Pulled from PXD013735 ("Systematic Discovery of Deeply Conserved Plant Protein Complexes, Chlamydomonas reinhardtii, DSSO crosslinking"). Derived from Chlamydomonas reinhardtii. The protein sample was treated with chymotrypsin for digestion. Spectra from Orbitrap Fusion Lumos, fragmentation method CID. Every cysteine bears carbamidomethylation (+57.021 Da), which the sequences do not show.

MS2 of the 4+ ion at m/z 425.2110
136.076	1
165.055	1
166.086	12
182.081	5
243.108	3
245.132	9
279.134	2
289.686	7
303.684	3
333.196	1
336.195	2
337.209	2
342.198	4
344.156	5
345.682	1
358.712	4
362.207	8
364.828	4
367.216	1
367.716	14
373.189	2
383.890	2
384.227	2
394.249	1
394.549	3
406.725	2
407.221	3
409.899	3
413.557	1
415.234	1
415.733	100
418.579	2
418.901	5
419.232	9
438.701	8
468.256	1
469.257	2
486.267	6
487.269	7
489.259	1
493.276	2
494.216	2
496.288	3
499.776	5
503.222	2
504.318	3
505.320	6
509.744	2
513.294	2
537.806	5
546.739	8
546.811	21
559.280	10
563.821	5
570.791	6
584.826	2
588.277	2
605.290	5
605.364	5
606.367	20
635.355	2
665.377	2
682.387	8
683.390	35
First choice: LEHLISEGSQDPHVH
Probability: 90%
Molecular formula: C73H112N22O25 | Theoretical neutral mass: 1696.8169 Da | Bonds covered: 5 of 14 | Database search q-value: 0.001 | From protein: Clathrin heavy chain (CHLRE_02g101400v5, A0A2K3E2B8) | Cleavage: one end was not made by the enzyme | Order not fixed by the main ion series: L1-L4, G8-D11, P12-H15
Peak labels:
489.259  y4
245.132  y4++
438.701  y8++
503.222  y9++
546.739  y10++
364.828  y10+++
493.276  b4
303.684  b5++
605.290  b11++
494.216  y9-H2O++